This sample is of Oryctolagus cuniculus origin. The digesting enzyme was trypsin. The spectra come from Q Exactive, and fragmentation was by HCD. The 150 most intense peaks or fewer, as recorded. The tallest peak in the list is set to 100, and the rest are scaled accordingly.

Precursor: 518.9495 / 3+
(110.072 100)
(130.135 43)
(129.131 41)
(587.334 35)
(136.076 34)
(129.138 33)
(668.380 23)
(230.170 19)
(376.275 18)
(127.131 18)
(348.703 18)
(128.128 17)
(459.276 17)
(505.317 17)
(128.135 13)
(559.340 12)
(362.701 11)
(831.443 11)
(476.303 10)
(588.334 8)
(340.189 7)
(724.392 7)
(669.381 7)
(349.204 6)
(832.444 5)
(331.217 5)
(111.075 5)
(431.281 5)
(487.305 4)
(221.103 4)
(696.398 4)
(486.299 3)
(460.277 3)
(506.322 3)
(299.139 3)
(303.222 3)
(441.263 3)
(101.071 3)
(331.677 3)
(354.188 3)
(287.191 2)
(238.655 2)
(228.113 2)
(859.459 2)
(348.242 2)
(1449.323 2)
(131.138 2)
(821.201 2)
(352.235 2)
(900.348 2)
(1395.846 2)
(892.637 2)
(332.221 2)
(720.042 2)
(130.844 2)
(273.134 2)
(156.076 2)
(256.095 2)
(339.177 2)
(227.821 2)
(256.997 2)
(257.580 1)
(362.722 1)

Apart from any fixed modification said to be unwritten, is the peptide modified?
Yes. Modification entry: a TMT 6/10/11-plex tag on the N-terminus and a TMT 6/10/11-plex tag on K8.

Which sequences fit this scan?
(tmt)-TQQHYYEK(tmt) - 99%

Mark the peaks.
[(110.072, "imm(H)"), (130.135, "reporter ion"), (129.131, "reporter ion"), (587.334, "b_3"), (136.076, "imm(Y)"), (129.138, "reporter ion"), (668.380, "y_3"), (230.170, "tag ion"), (376.275, "y_1"), (127.131, "reporter ion"), (128.128, "reporter ion"), (459.276, "b_2"), (505.317, "y_2"), (128.135, "reporter ion"), (559.340, "a_3"), (362.701, "b_4++"), (831.443, "y_4"), (588.334, "b_3 isotope"), (724.392, "b_4"), (669.381, "y_3 isotope"), (832.444, "y_4 isotope"), (331.217, "b_1"), (111.075, "imm(H) isotope"), (431.281, "a_2"), (487.305, "y_2-H2O"), (696.398, "a_4"), (460.277, "b_2 isotope"), (506.322, "y_2 isotope"), (303.222, "a_1"), (441.263, "b_2-H2O"), (101.071, "imm(Q)"), (354.188, "b_4-NH3++"), (131.138, "reporter ion"), (332.221, "b_1 isotope")]

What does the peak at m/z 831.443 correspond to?
The peak at m/z 831.443 is y_4: the last 4 residues (YYEK), charge 1+.

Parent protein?
Glycogen phosphorylase, muscle form (PYGM, P00489), residues 71 to 78.

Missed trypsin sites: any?
Zero missed sites.

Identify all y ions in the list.
y1, y2, y3 and y4.